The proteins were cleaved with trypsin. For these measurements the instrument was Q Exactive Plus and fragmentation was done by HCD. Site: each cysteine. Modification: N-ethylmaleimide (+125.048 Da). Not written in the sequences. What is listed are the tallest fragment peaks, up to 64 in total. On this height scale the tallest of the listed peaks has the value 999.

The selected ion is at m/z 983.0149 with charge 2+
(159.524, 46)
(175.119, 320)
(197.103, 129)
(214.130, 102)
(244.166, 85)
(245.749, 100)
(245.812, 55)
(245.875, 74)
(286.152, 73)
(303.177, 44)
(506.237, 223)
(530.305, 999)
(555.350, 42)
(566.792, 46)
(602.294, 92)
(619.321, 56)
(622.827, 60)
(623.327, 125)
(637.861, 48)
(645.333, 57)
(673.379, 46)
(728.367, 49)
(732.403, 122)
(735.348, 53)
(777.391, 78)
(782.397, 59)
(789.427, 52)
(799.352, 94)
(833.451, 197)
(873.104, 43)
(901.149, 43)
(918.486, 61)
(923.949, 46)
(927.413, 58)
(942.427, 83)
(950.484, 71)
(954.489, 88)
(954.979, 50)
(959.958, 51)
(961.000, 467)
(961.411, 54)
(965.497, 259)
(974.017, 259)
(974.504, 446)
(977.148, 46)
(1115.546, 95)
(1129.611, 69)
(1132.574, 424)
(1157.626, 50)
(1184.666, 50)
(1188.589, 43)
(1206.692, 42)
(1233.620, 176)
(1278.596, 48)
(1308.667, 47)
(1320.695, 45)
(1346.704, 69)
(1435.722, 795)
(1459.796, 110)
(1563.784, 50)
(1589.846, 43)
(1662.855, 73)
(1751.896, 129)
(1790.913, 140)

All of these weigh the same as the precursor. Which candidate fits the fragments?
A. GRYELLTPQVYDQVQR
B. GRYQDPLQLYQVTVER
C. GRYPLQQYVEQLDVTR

A

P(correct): 99%
Interpreted peaks: 175.119 y1, 197.103 b2-NH3, 214.130 b2, 286.152 y2-NH3, 303.177 y2, 506.237 b4, 530.305 y4, 566.792 y9^2, 602.294 b5-NH3, 619.321 b5, 645.333 y5, 732.403 b6, 782.397 b13^2, 833.451 b7, 974.017 prec-H2O^2, 974.504 prec-NH3^2, 1115.546 y9-NH3, 1132.574 y9, 1157.626 b10, 1233.620 y10, 1320.695 b11, 1346.704 y11, 1435.722 b12, 1459.796 y12, 1563.784 b13, 1662.855 b14, 1751.896 y14, 1790.913 b15